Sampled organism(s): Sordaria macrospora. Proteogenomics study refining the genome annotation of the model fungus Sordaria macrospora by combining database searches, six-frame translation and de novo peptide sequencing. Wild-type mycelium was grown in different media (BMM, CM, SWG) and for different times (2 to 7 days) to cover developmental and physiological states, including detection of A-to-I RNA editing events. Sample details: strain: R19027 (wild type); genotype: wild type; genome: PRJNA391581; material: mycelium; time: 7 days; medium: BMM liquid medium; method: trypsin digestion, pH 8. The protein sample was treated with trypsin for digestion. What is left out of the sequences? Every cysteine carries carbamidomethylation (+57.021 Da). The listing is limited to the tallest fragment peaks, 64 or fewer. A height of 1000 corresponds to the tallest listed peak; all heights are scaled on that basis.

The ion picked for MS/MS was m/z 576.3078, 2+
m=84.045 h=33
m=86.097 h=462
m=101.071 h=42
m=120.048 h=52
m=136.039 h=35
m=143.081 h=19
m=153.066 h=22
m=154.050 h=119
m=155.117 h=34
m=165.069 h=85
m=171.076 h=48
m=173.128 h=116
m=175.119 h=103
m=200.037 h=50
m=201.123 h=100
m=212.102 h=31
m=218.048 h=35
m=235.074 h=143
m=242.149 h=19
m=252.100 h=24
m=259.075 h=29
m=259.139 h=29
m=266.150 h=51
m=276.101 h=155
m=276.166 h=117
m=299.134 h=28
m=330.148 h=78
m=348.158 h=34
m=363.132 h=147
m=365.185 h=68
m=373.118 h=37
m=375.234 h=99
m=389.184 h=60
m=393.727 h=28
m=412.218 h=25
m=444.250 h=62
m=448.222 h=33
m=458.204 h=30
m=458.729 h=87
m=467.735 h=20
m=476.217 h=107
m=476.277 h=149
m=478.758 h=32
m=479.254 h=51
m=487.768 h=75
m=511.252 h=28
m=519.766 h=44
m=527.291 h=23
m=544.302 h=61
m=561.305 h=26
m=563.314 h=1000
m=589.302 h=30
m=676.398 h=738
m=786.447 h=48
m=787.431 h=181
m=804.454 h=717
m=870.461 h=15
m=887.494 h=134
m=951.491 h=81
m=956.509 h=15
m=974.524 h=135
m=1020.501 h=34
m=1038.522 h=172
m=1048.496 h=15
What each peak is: 563.314 = y5, 676.398 = y6, 804.454 = y7, 86.097 = L/I immonium, 787.431 = y7-NH3, 1038.522 = y9, 276.101 = M(+15.99)Q internal, 476.277 = y4, 363.132 = SM(+15.99)Q internal, 235.074 = SM(+15.99) internal, 974.524 = y9-CH4SO, 887.494 = y8-CH4SO, 276.166 = y2, 173.128 = a2, 476.217 = b4, 175.119 = y1, 201.123 = b2, 375.234 = y3, 951.491 = y8, 330.148 = b3-H2O, 487.768 = y9-CH4SO(2+), 389.184 = M(+15.99)QL internal, 786.447 = y7-H2O, 519.766 = y9(2+), 101.071 = Q immonium, 348.158 = b3, 448.222 = a4, 84.045 = Q-NH3 immonium, 458.204 = b4-H2O, 589.302 = b5, 259.139 = y2-NH3, 511.252 = y9-NH3(2+), 393.727 = y7-H2O(2+), 561.305 = a5, 412.218 = b4-CH4SO, 467.735 = y8-NH3(2+), 242.149 = QL internal
Best candidate: ISM(+15.99)QLSTVTR [near certain]
Modified residues: oxidation on M3
Elemental formula: C47H86N14O17S
Precursor mass error: -0.5 ppm
Share of listed intensity explained: 83%
Source protein: GOLD domain-containing protein (SMACR_02646, A0A8S9A4K4)
Protein's organism: Sordaria macrospora
Neutral mass: 1150.601 Da